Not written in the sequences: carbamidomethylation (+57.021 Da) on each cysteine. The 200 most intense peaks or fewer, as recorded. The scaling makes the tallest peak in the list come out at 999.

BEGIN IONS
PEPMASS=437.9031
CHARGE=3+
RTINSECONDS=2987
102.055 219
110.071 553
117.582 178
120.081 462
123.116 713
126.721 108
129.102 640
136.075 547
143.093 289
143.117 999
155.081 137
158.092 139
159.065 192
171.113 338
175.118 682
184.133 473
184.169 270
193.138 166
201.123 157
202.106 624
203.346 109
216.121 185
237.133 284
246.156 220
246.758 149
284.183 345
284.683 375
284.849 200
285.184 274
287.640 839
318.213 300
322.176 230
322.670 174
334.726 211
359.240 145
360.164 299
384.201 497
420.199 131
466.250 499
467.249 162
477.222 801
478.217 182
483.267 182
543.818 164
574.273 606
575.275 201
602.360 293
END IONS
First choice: VHFVLAAPGMNR [high, 99%]
Chemical formula: C59H94N18O14S | Calculated monoisotopic mass: 1310.6918 Da | Precursor error: -3.3 ppm | Source protein: Lipoprotein (NITMOv2_1527, A0A0K2GBJ4) | Residues: 123-134 | Protein's organism: Nitrospira moscoviensis | Measured neutral mass: 1310.687 Da
Ion assignments:
H immonium	110.071
F immonium	120.081
y1-NH3	158.092
y1	175.118
b2	237.133
y5++	287.640
b3	384.201
y3	420.199
y4	477.222
b4	483.267
y5	574.273
y5 isotope	575.275

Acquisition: Source organism: Nitrospira moscoviensis. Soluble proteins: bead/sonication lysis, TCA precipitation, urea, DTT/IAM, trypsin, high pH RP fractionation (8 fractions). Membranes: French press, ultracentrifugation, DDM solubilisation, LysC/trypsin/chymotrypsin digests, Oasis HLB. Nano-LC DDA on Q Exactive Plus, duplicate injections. Conditions of this sample: run type: fraction series; strain: M-1; genome: NZ_CP011801.1; material: cells; medium: NOB mineral salts medium with nitrite; setting: membrane bioreactor, steady state; extract: soluble protein fraction, high pH reversed-phase fractionated; fraction: high pH fraction 8. Proteolysis: trypsin.